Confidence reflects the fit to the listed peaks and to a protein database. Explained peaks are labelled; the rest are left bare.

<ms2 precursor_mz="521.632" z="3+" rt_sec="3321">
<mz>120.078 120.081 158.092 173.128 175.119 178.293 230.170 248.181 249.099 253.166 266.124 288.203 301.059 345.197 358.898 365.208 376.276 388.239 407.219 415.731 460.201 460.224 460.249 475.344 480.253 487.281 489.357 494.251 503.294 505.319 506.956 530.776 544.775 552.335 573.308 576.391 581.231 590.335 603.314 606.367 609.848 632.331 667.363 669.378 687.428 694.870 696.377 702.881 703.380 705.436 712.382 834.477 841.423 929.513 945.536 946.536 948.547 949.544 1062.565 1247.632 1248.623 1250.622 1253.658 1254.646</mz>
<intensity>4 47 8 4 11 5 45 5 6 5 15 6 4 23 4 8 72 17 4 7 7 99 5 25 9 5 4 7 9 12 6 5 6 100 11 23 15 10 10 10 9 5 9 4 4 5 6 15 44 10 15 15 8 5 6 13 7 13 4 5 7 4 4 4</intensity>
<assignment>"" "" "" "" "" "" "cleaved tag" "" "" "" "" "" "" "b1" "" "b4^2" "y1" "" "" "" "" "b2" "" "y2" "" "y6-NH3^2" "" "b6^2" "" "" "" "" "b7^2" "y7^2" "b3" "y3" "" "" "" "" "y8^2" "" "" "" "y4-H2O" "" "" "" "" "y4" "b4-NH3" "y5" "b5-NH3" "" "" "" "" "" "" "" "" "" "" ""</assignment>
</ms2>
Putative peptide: [TMT6plex]-DDLREETVK[TMT6plex]
How sure: 99%
Calculated monoisotopic mass: 1561.8717 Da
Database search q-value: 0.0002
Measured neutral mass: 1561.874 Da
Order not fixed by the main ion series: none

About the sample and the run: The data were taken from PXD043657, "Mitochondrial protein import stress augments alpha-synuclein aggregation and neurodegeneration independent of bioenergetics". Sample source (organism): Mus musculus. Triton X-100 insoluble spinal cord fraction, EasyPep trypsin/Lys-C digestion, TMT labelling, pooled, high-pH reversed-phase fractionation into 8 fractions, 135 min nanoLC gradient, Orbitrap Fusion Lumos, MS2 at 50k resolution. Sample details: material: spinal cord, Triton X-100 insoluble fraction; extract: 0.5% Triton X-100 insoluble fraction. Proteolysis: trypsin. MS instrument: Orbitrap Fusion Lumos.